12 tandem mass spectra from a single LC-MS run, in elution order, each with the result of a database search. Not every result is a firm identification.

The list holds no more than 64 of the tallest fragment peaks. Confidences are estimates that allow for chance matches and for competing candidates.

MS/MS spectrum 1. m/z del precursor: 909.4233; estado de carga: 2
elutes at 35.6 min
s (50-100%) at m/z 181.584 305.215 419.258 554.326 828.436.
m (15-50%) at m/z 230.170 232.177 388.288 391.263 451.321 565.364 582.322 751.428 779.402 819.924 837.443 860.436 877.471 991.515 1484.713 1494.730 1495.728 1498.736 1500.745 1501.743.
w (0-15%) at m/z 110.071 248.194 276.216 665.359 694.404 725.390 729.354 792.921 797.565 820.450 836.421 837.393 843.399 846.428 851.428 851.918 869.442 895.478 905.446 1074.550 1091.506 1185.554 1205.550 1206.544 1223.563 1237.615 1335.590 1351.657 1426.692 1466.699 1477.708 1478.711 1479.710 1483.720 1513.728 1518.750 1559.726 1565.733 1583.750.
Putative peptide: (+304.21)-NYM(+15.99)NGS(+79.97)GENK(+304.21) (0.99)
Monoisotopic mass: 1816.8312 Da; Share of listed intensity explained: 40%; Order not fixed by the main ion series: G5-S6
Peak identities: intact tag at 305.215, a(1) at 391.263, b(1) at 419.258, y(1) at 451.321, a(2) at 554.326, y(2) at 565.364, b(2) at 582.322, b(3)-CH4SO at 665.359, y(3) at 694.404, b(3) at 729.354, y(4) at 751.428, b(4)-CH4SO at 779.402, y(5)-H3PO4 at 820.450, b(5)-CH4SO at 836.421, b(4) at 843.399, precursor-H3PO4(2+) at 860.436, y(6)-H3PO4 at 877.471, y(7)-H3PO4 at 991.515, y(9)-CH4SO at 1335.590

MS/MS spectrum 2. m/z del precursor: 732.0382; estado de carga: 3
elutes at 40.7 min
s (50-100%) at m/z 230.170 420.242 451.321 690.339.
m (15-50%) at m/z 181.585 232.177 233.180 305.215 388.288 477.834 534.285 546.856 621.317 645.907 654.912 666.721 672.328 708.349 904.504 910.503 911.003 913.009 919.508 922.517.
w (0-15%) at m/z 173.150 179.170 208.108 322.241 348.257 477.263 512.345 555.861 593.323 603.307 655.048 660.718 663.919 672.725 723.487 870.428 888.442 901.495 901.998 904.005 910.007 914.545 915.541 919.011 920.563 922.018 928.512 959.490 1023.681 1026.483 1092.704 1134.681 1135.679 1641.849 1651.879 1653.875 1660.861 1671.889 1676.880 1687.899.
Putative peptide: (+304.21)-DGGSS(+79.97)PTSS(+79.97)AK(+304.21)K(+304.21) (0.80) or (+304.21)-DGGSSPT(+79.97)SS(+79.97)AK(+304.21)K(+304.21) (0.15)
Peak identities for the leading candidate: intact tag at 305.215, b(1) at 420.242, y(1) at 451.321, b(2) at 477.263, y(3)(2+) at 477.834, y(4)-H3PO4(2+) at 512.345, b(3) at 534.285, y(5)-H3PO4(2+) at 555.861, a(4) at 593.323, b(4)-H2O at 603.307, b(4) at 621.317, y(7)-H3PO4(2+) at 654.912, b(5)-H3PO4 at 690.339, b(7)-H3PO4 at 888.442, y(4)-H3PO4 at 1023.681, y(11)-H3PO4 at 1676.880

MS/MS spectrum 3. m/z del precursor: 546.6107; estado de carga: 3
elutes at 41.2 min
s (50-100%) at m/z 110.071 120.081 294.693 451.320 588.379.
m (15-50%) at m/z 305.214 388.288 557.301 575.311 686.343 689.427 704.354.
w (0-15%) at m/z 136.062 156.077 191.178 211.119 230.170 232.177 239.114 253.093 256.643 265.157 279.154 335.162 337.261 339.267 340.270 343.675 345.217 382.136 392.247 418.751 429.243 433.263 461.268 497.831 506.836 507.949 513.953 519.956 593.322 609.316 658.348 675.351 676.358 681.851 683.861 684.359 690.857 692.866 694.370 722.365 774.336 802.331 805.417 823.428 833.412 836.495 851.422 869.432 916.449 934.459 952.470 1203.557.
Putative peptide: (+304.21)-SS(+79.97)NEFTHK(+304.21) (0.95)
Monoisotopic mass: 1636.8107 Da; Share of listed intensity explained: 62%; Order not fixed by the main ion series: S2-E4
Peak identities: Imm-H at 110.071, Imm-F at 120.081, int(TH-CO) at 211.119, int(TH) at 239.114, y(2)(2+) at 294.693, intact tag at 305.214, y(3)(2+) at 345.217, b(1) at 392.247, y(4)(2+) at 418.751, y(1) at 451.320, b(2)-H3PO4 at 461.268, precursor-H3PO4(3+) at 513.953, b(3)-H3PO4 at 575.311, y(2) at 588.379, y(3) at 689.427, b(4)-H3PO4 at 704.354, a(4) at 774.336, b(4) at 802.331, y(4) at 836.495, b(5)-H3PO4 at 851.422, b(6)-H3PO4 at 952.470

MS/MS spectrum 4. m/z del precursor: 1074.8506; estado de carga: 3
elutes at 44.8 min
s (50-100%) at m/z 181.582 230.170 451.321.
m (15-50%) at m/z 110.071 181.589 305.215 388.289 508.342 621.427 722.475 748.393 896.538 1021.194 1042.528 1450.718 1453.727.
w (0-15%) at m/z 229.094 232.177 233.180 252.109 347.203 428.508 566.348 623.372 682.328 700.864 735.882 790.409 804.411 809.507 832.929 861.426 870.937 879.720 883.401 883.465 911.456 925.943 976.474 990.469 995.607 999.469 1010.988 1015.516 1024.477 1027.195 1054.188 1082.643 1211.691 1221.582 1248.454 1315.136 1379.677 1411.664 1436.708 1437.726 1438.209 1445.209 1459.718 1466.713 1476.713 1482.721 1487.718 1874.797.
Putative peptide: (+42.01)-M(+15.99)QGNRENSK(+304.21)GS(+79.97)HNEESVSSTLGK(+304.21) (0.50) or (+42.01)-M(+15.99)QGNRENS(+79.97)K(+304.21)GSHNEESVSSTLGK(+304.21) (0.35)
Peak identities for the leading candidate: Imm-H at 110.071, intact tag at 305.215, y(1) at 451.321, y(2) at 508.342, y(3) at 621.427, y(4) at 722.475, y(5) at 809.507, y(6) at 896.538, y(7) at 995.607, y(8) at 1082.643, y(9) at 1211.691

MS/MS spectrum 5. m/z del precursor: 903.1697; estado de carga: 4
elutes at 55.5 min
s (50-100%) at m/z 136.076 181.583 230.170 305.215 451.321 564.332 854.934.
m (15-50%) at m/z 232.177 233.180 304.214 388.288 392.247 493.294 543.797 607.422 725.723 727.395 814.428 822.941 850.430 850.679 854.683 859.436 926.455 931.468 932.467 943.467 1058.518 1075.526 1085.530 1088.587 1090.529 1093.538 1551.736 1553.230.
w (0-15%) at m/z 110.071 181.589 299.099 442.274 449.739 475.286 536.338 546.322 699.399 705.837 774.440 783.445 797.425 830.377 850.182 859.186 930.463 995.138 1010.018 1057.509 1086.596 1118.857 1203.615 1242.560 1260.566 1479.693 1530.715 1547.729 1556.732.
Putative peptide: (+304.21)-STAYSENS(+79.97)DIS(+79.97)NNK(+304.21)EDYNSDRK(+304.21) (0.85) or other (0.15)
Monoisotopic mass: 3608.6491 Da; Share of listed intensity explained: 38%; Order not fixed by the main ion series: S8-D16, Y17-D20
Peak identities: Imm-Y at 136.076, y(2)(2+) at 304.214, intact tag at 305.215, b(1) at 392.247, y(1) at 451.321, b(2)-H2O at 475.286, b(2) at 493.294, a(3) at 536.338, y(6)(2+) at 543.797, b(3)-H2O at 546.322, b(3) at 564.332, y(2) at 607.422, a(4) at 699.399, b(4) at 727.395, b(5) at 814.428, b(6) at 943.467, b(7) at 1057.509, y(6) at 1086.596

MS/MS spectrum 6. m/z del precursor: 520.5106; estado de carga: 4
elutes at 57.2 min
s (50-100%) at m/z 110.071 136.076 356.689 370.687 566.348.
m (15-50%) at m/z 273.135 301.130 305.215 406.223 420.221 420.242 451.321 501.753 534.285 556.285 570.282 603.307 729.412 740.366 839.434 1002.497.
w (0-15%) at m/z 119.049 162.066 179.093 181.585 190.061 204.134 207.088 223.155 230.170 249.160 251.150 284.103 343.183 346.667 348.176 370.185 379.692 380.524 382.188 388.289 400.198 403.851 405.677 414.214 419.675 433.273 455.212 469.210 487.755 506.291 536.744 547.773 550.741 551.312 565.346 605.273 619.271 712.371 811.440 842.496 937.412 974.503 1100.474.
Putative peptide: (+304.21)-DNS(+79.97)HVYHLYDK(+304.21) (0.99)
Monoisotopic mass: 2078.0120 Da; Share of listed intensity explained: 73%; Order not fixed by the main ion series: S3-H4
Peak identities: Imm-H at 110.071, Imm-Y at 136.076, int(HL-CO) at 223.155, int(HL) at 251.150, int(YH-CO) at 273.135, int(YH) at 301.130, intact tag at 305.215, b(4)-H3PO4(2+) at 370.687, int(HVY) at 400.198, int(YHL) at 414.214, b(4)(2+) at 419.675, b(5)-H3PO4(2+) at 420.221, b(1) at 420.242, y(1) at 451.321, b(5)(2+) at 469.210, b(6)-H3PO4(2+) at 501.753, a(2) at 506.291, b(2) at 534.285, b(6)(2+) at 550.741, y(2) at 566.348, b(7)-H3PO4(2+) at 570.282, b(3)-H3PO4 at 603.307, b(7)(2+) at 619.271, y(3) at 729.412, b(4)-H3PO4 at 740.366, b(5)-H3PO4 at 839.434, y(4) at 842.496, b(5) at 937.412, b(6)-H3PO4 at 1002.497, b(6) at 1100.474

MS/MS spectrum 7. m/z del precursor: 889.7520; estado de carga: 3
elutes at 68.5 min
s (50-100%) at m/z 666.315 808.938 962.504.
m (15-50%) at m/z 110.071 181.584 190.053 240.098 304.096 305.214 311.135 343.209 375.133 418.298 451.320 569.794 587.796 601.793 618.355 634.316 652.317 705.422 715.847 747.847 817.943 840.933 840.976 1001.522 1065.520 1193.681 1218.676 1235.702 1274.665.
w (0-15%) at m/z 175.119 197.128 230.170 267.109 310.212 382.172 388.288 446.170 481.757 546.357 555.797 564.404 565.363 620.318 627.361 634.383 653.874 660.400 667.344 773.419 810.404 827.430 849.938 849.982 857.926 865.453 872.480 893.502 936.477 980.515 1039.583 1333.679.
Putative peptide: (+304.21)-IQNM(+15.99)EEHEYIPC(+57.02)AS(+79.97)NK(+304.21) (0.99)
Monoisotopic mass: 2666.2367 Da; Share of listed intensity explained: 32%; Order not fixed by the main ion series: M4-E5, I10-S14
Peak identities: Imm-H at 110.071, intact tag at 305.214, b(1) at 418.298, y(1) at 451.320, y(6)-H3PO4(2+) at 481.757, b(2) at 546.357, y(2) at 565.363, b(7)(2+) at 601.793, y(3)-H3PO4 at 634.383, b(3) at 660.400, b(8)(2+) at 666.315, y(4)-H3PO4 at 705.422, b(9)(2+) at 747.847, y(5)-H3PO4 at 865.453, b(5)-CH4SO at 872.480, b(5) at 936.477, y(6)-H3PO4 at 962.504, b(6)-CH4SO at 1001.522, b(6) at 1065.520

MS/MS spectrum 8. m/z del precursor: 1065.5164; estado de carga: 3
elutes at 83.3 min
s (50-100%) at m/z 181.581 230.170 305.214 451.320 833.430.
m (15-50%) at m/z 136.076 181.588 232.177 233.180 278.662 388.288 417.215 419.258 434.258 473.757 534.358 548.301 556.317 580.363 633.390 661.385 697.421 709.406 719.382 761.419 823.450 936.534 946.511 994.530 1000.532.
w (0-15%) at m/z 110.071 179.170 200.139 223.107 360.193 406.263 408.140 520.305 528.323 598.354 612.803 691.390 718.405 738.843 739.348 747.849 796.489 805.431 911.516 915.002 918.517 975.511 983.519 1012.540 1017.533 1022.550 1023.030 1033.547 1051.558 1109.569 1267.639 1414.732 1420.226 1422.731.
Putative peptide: (+304.21)-ENIGDISS(+79.97)S(+79.97)K(+304.21)ENTDINEEK(+304.21) (0.45) or (+304.21)-ENIGDISS(+79.97)SK(+304.21)ENT(+79.97)DINEEK(+304.21) (0.20) or (+304.21)-ENIGDISSS(+79.97)K(+304.21)ENT(+79.97)DINEEK(+304.21) (0.20)
Peak identities for the leading candidate: intact tag at 305.214, a(1) at 406.263, b(1) at 434.258, y(1) at 451.320, a(2) at 520.305, b(2) at 548.301, y(2) at 580.363, a(3) at 633.390, b(3) at 661.385, y(3)-H2O at 691.390, y(3) at 709.406, b(4) at 718.405, y(4)-H2O at 805.431, y(4) at 823.450, b(5) at 833.430, y(5)-H2O at 918.517, y(5) at 936.534, b(6) at 946.511, b(7) at 1033.547, y(6) at 1051.558

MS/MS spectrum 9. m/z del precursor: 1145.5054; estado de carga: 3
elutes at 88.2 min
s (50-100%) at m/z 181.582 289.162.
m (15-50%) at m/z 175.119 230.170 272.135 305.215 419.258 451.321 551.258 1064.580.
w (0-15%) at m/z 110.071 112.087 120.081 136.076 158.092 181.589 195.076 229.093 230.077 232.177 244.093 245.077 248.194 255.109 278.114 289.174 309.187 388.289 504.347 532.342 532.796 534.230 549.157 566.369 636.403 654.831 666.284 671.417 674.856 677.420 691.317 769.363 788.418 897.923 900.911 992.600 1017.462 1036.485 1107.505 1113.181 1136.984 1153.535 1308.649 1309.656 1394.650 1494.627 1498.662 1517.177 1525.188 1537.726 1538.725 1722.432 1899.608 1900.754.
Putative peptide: (+304.21)-NIRNFDEDNDQQYNVS(+79.97)FERDFDNR (0.90)
Monoisotopic mass: 3433.4921 Da; Share of listed intensity explained: 55%; Order not fixed by the main ion series: R3-D6, E7-D8, N9-D10, Q11-R19, F21-D22
Peak identities: Imm-R-NH3 at 112.087, Imm-F at 120.081, Imm-Y at 136.076, y(1)-NH3 at 158.092, y(1) at 175.119, int(DN) at 230.077, int(DQ) at 244.093, int(DE) at 245.077, y(2)-NH3 at 272.135, int(YN) at 278.114, y(2) at 289.162, intact tag at 305.215, b(1) at 419.258, a(2) at 504.347, b(2) at 532.342, b(6)(2+) at 532.796, y(4)-NH3 at 534.230, y(4) at 551.258, b(8)(2+) at 654.831, y(5) at 666.284, b(3)-NH3 at 671.417, b(10)(2+) at 769.363, b(6) at 1064.580, y(18)-H3PO4(2+) at 1136.984, b(8) at 1308.649, b(8)+i at 1309.656, b(10) at 1537.726, b(10)+i at 1538.725

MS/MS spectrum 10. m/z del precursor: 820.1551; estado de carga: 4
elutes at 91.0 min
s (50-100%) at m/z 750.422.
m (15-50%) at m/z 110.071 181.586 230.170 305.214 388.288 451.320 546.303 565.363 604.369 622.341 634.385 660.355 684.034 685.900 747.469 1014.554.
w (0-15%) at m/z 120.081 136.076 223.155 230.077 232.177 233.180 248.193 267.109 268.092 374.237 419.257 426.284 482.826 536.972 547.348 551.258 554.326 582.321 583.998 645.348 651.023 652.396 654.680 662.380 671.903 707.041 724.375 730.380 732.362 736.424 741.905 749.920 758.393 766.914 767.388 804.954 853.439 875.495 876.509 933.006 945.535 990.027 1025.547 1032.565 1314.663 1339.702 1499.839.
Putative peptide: (+304.21)-NK(+304.21)IENYEHIDNASS(+79.97)EIS(+79.97)NK(+304.21) (0.55) or (+304.21)-NK(+304.21)IENYEHIDNAS(+79.97)SEIS(+79.97)NK(+304.21) (0.45)
Peak identities for the leading candidate: Imm-H at 110.071, Imm-Y at 136.076, int(DN) at 230.077, int(EH) at 267.109, intact tag at 305.214, y(4)-H3PO4(2+) at 374.237, b(1) at 419.257, b(2)(2+) at 426.284, y(1) at 451.320, b(3)(2+) at 482.826, b(8)(3+) at 546.303, b(4)(2+) at 547.348, y(2) at 565.363, b(9)(3+) at 583.998, b(5)(2+) at 604.369, b(10)(3+) at 622.341, y(3)-H3PO4 at 634.385, b(11)(3+) at 660.355, b(12)(3+) at 684.034, b(6)(2+) at 685.900, y(3) at 732.362, b(7)-NH3(2+) at 741.905, y(4)-H3PO4 at 747.469, b(7)(2+) at 750.422, b(9)(2+) at 875.495, y(5)-H3PO4 at 876.509, b(10)(2+) at 933.006, b(11)(2+) at 990.027, b(12)(2+) at 1025.547, b(7) at 1499.839

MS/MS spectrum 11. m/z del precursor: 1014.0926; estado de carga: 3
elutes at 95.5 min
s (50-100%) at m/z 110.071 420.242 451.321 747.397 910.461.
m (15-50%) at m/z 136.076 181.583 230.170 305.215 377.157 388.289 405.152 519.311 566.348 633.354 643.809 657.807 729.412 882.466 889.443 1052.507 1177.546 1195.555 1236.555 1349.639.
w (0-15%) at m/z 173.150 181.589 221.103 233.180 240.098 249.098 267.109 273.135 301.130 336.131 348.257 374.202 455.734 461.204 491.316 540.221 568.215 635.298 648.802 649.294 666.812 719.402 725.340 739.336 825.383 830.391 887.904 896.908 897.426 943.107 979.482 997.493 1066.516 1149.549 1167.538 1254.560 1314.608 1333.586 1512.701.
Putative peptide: (+304.21)-DVNNYSS(+79.97)EHYLS(+79.97)DYC(+57.02)YDK(+304.21) (0.95)
Monoisotopic mass: 3039.2532 Da; Share of listed intensity explained: 67%; Order not fixed by the main ion series: S7-S12
Peak identities: Imm-H at 110.071, Imm-Y at 136.076, int(EH-H2O) at 249.098, int(EH) at 267.109, int(HY-CO) at 273.135, int(HY) at 301.130, intact tag at 305.215, b(1) at 420.242, y(1) at 451.321, a(2) at 491.316, b(2) at 519.311, y(2) at 566.348, b(3) at 633.354, b(9)-H3PO4(2+) at 666.812, a(4) at 719.402, y(3) at 729.412, b(4) at 747.397, y(10)-H3PO4(2+) at 825.383, a(5) at 882.466, y(4) at 889.443, b(5) at 910.461, b(6)-H2O at 979.482, b(6) at 997.493, y(5) at 1052.507, b(7)-H3PO4 at 1066.516, y(6) at 1167.538, b(8)-H3PO4 at 1195.555, y(7)-H3PO4 at 1236.555, y(8)-H3PO4 at 1349.639, y(9)-H3PO4 at 1512.701

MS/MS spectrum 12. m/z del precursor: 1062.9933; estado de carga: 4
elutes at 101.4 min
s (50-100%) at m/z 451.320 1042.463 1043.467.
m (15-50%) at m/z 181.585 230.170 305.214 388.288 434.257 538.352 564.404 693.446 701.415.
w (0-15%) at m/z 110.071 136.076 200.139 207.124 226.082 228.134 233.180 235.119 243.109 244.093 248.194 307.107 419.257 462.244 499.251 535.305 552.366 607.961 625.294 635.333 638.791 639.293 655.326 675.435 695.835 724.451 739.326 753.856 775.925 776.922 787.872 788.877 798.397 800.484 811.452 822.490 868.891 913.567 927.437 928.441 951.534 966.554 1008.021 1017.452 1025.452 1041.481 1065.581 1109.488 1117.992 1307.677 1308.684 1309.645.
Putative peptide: (+304.21)-ESNYEDPHLNAC(+57.02)LSDS(+79.97)NIDGVNINQNEEELK(+304.21) (0.55) or (+304.21)-ESNYEDPHLNAC(+57.02)LS(+79.97)DSNIDGVNINQNEEELK(+304.21) (0.45)
Peak identities for the leading candidate: Imm-H at 110.071, Imm-Y at 136.076, int(LN-CO) at 200.139, int(PH-CO) at 207.124, int(NE-H2O) at 226.082, int(LN) at 228.134, int(PH) at 235.119, int(NQ) at 243.109, int(NE) at 244.093, intact tag at 305.214, b(1) at 434.257, y(1) at 451.320, int(PHLN) at 462.244, y(2) at 564.404, b(3) at 635.333, b(8)(2+) at 638.791, b(8)(2+)+i at 639.293, y(3)-H2O at 675.435, y(3) at 693.446, b(11)(2+) at 787.872, b(4) at 798.397, y(4) at 822.490, b(5) at 927.437, b(5)+i at 928.441, y(5) at 951.534, y(15)-H2O(2+) at 1008.021, b(15)(2+) at 1025.452, b(6) at 1042.463, b(6)+i at 1043.467, y(6) at 1065.581, y(8) at 1307.677, y(8)+i at 1308.684

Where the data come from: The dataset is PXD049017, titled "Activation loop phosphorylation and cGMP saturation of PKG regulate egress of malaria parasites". Taxon: Plasmodium falciparum 3D7. Enzyme used for proteolysis: trypsin. Instrument: Orbitrap Eclipse, HCD.